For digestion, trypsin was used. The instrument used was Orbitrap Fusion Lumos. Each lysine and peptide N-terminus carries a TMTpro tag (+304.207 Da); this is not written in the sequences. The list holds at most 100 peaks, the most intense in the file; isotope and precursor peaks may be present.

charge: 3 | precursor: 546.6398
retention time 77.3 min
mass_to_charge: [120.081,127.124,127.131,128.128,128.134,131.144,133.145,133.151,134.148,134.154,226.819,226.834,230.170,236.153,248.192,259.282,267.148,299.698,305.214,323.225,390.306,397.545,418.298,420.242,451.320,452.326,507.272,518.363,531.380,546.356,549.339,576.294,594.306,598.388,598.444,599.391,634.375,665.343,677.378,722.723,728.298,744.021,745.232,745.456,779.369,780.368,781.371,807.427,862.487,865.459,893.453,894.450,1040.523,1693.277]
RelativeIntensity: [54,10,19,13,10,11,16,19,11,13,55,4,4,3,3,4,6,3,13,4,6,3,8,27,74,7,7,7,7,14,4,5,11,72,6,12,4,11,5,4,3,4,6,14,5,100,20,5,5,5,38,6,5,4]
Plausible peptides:
1. N[Deamidated]SSADLFFK | 99%
Formula: C63[13C]14H118N12[15N]4O22
Theoretical neutral mass: 1636.8958 Da
Precursor mass error: +1.1 ppm
Cleavages seen: 8 of 8
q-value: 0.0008
Order taken from the database: none
Marked peaks:
imm F: 120.081
reporter ion: 127.124
reporter ion: 127.131
reporter ion: 128.128
reporter ion: 128.134
reporter ion: 131.144
reporter ion: 133.145
reporter ion: 133.151
reporter ion: 134.148
reporter ion: 134.154
y2 2+: 299.698
whole tag: 305.214
b1: 420.242
y1: 451.320
y1 isotope: 452.326
b2: 507.272
b3-H2O: 576.294
b3: 594.306
y2: 598.388
y2 isotope: 599.391
b4: 665.343
y3: 745.456
b5: 780.368
b5 isotope: 781.371
a6: 865.459
b6: 893.453
b6 isotope: 894.450
b7: 1040.523